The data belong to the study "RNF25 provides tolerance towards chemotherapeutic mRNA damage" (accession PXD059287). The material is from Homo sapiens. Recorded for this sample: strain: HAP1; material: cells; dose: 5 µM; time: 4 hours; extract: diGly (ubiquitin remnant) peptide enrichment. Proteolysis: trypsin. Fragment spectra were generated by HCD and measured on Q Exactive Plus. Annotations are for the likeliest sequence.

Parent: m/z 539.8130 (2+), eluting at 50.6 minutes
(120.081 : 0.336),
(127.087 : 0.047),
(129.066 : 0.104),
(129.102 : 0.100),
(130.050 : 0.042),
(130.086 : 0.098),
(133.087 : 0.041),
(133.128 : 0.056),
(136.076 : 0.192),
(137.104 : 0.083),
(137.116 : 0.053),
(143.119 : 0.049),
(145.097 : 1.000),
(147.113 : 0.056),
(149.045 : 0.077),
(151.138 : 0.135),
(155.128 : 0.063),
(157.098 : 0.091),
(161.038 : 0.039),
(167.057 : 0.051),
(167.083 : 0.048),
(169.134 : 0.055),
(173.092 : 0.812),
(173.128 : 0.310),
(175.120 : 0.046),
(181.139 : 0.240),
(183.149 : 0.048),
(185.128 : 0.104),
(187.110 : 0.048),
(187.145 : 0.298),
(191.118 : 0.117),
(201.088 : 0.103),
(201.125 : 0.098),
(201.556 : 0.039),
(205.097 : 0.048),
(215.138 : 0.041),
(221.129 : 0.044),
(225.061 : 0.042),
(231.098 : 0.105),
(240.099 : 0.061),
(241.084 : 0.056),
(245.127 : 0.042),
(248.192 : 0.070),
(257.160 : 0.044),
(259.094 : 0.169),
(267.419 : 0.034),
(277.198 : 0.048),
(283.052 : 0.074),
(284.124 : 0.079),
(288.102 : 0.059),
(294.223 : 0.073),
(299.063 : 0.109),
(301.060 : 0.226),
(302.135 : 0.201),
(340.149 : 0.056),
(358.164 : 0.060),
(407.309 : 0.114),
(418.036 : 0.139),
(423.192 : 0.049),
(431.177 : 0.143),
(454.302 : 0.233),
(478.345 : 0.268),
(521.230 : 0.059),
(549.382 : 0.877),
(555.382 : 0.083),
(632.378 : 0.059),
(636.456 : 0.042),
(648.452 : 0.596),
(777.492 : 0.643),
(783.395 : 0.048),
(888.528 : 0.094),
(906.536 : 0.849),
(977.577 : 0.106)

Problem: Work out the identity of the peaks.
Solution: 181.139 y1; 294.223 y2; 407.309 y3; 478.345 y4; 549.382 y5; 648.452 y6; 777.492 y7; 906.536 y8; 977.577 y9; 173.092 b2; 302.135 b3; 431.177 b4; 277.198 y2-NH3; 888.528 y8-H2O; 284.124 b3-H2O; 145.097 a2; 185.128 int(AL); 201.088 int(AE); 231.098 int(EE-CO); 241.084 int(EE-H2O); 259.094 int(EE); 340.149 int(EEV-H2O); 358.164 int(EEV)

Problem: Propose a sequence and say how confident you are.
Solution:
1) TAEEVAALIR[Label:13C(6)] (confidence 0.99)

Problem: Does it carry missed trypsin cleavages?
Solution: None present.

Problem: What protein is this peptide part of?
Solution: Pre-mRNA-processing-splicing factor 8 (PRPF8, Q6P2Q9), residues 1841 to 1850.

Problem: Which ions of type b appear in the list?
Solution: b2, b3 and b4.

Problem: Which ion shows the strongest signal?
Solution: What appears at m/z 145.097 is a2, namely the first 2 residues (TA), charge 1+, minus CO.